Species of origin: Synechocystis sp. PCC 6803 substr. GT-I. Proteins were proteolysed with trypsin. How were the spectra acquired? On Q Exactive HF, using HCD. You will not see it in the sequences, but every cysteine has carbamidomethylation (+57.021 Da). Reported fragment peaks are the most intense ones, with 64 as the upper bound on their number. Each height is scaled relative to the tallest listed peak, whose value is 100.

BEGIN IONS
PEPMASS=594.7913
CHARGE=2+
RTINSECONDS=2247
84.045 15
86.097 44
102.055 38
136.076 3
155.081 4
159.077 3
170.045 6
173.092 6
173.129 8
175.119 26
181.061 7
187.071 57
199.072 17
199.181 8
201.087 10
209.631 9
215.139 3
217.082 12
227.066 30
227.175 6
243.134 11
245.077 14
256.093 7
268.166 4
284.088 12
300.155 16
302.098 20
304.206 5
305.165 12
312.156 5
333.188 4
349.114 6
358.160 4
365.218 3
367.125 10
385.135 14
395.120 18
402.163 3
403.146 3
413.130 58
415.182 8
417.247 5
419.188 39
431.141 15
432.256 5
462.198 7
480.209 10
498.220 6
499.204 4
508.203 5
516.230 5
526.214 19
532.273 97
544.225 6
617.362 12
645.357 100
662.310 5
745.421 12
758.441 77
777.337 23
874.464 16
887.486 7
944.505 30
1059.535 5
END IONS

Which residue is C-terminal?
Arginine (R)

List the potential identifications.
EDGELIIDER
Match confidence: 99%

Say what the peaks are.
imm(E-H2O) (84.05), imm(L/I) (86.10), a1+ (102.06), internal-GE-CO (159.08), y1+ (175.12), internal-GE (187.07), internal-LI-CO (199.18), internal-EL-CO (215.14), a2+ (217.08), b2-H2O+ (227.07), internal-LI (227.18), internal-EL (243.13), b2+ (245.08), b3-H2O+ (284.09), internal-GEL (300.16), b3+ (302.10), internal-IDE (358.16), y3-NH3+ (402.16), a4+ (403.15), b4-H2O+ (413.13), internal-DGEL (415.18), y3+ (419.19), b4+ (431.14), a5+ (516.23), b5-H2O+ (526.21), y4+ (532.27), b5+ (544.23), y5+ (645.36), y6+ (758.44), y7+ (887.49), y8+ (944.51), y9+ (1059.54)
Apparently also in the isolation window: EAIEQSILER, 2+, precursor 594.32. Ions: b2+ (201.09), y3+ (417.25), y5+ (617.36), y6+ (745.42), y7+ (874.46)